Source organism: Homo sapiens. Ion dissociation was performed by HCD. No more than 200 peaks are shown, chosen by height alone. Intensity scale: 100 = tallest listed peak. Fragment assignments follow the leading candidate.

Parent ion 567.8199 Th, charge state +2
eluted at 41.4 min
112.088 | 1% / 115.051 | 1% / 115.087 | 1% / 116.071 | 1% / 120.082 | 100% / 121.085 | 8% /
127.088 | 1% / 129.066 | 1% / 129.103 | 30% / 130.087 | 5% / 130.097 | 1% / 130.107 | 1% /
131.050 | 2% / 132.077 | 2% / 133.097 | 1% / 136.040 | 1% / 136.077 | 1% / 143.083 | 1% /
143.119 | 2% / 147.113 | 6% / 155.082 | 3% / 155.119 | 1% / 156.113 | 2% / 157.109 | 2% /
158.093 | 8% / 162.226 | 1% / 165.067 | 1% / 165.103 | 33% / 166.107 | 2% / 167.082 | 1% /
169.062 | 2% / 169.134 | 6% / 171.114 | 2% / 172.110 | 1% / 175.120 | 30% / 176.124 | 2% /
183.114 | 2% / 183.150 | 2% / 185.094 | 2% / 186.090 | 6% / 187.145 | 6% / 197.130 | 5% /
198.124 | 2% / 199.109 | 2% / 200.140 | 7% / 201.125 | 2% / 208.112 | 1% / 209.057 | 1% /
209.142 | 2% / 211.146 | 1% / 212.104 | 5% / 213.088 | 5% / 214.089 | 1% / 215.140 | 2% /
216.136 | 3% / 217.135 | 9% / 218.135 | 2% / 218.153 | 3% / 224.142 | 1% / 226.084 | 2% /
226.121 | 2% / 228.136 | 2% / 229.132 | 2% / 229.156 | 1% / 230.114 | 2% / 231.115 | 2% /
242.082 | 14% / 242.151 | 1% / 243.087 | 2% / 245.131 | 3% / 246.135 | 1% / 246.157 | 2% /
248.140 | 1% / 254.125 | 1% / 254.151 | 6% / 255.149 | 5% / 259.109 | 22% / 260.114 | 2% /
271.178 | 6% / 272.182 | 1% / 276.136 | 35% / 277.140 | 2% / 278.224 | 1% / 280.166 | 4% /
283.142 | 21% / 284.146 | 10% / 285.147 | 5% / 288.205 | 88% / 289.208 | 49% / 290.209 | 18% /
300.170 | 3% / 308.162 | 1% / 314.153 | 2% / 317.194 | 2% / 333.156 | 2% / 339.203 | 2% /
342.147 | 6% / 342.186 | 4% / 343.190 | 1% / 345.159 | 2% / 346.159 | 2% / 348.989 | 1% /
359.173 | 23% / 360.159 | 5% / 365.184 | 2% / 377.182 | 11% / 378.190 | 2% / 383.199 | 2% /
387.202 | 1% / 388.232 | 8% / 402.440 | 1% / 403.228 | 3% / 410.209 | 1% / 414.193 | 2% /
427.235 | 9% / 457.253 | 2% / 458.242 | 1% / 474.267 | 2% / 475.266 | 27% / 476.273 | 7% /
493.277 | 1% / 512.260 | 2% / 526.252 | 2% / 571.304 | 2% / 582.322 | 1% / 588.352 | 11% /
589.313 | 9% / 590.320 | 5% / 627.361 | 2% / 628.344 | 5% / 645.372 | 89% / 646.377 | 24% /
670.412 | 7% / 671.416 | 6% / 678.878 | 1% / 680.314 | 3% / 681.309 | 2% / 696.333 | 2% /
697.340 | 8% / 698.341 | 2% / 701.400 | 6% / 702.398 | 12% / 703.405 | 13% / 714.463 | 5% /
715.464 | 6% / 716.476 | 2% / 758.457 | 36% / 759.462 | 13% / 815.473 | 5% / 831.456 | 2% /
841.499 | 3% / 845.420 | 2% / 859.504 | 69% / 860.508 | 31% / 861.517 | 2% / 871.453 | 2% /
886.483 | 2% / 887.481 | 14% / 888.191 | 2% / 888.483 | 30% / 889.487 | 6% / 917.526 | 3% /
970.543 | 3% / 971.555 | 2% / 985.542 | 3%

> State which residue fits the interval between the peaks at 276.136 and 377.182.
It works out to 101.046, which fits threonine (T) (residue mass 101.048).

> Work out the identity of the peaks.
y1 +R at 175.120, y2 +A at 246.157, y3 +A at 317.194, y4 +A at 388.232, y5 +S at 475.266, y6 +L at 588.352, y7 +G at 645.372, y8 +I at 758.457, y9 +T at 859.504, b2 +FQ at 276.136, b3 +T at 377.182, y1-H2O at 157.109, y1-NH3 at 158.093, y2-NH3 at 229.132, y3-NH3 at 300.170, y5-H2O at 457.253, y5-NH3 at 458.242, y7-H2O at 627.361, y7-NH3 at 628.344, y9-H2O at 841.499, y10-NH3 at 970.543, b2-NH3 at 259.109, b3-H2O at 359.173, b3-NH3 at 360.159, a2 at 248.140, internal-AA-CO at 115.087, internal-AA at 143.083, internal-IG-CO at 143.119, internal-IG at 171.114, internal-LS-H2O at 183.114, internal-TI-CO at 187.145, internal-TI-H2O at 197.130, internal-LS at 201.125, internal-QT-H2O at 212.104, internal-TI at 215.140, internal-QT at 230.114, immonium R-NH3 at 112.088, immonium F at 120.082, immonium F+i at 121.085, y1+i at 176.124, b2-NH3+i at 260.114, b2+i at 277.140, b3+i at 378.190, y5+i at 476.273, y7+i at 646.377, y8+i at 759.462, y9+i at 860.508, y9+2i at 861.517, y10-NH3+i at 971.555

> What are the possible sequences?
- FQTIGLSAAAR: very high, 99%

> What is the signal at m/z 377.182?
The ion b3 accounts for m/z 377.182: the first 3 residues (FQT), charge 1+.

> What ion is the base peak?
m/z 120.082 is labelled immonium F, which refers to the immonium ion of phenylalanine.

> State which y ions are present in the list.
y1, y2, y3, y4, y5, y6, y7, y8 and y9.